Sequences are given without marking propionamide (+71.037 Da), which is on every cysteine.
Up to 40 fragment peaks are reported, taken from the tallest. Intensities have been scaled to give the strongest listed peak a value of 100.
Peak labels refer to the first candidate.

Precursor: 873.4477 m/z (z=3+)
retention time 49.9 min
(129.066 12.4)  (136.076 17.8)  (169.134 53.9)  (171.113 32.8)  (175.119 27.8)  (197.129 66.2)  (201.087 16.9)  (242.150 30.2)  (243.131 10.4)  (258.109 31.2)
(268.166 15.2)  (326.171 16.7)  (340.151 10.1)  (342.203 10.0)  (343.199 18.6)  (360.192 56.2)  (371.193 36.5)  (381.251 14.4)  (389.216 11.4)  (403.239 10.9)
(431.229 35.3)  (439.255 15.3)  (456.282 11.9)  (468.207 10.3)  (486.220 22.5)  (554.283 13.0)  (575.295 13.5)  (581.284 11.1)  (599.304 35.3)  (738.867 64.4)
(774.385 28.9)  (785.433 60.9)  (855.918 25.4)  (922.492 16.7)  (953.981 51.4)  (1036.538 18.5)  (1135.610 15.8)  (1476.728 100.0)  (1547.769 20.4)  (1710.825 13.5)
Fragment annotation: 1476.73 is y12, 197.13 is PV internal, 738.87 is y12++, 785.43 is y6, 360.19 is PVY internal, 169.13 is PV-CO internal, 953.98 is y16++, 371.19 is b4, 599.30 is b6, 431.23 is PVYA internal, 171.11 is b2, 258.11 is GAE internal, 242.15 is b3, 774.39 is y13++, 175.12 is y1, 855.92 is y14++, 1547.77 is y13, 343.20 is a4, 1036.54 is y8, 136.08 is imm. Y, 201.09 is AE internal, 922.49 is y7, 326.17 is DLP internal, 1135.61 is y9, 439.26 is LDLP internal, 1710.83 is y14, 575.30 is y4, 129.07 is GA internal, 389.22 is y3, 342.20 is LDL internal
Sequence: LGAELDLPVYAPEDVNHPLWVDR
Match confidence: 0.99
Mods: none; Formula: C120H180N30O36; Theoretical neutral mass: 2617.3177 Da; Precursor error: +1.4 ppm; Share of listed intensity explained: 88%; Cleavages seen: 15 of 22; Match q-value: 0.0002; Observed mass: 2617.321 Da; Order not shown by the fragments: L1-G2, L5-D6, P8-V9, P12-D14, P18-L19, V21-D22

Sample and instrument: The enzyme used for digestion was trypsin. Instrument: Q Exactive.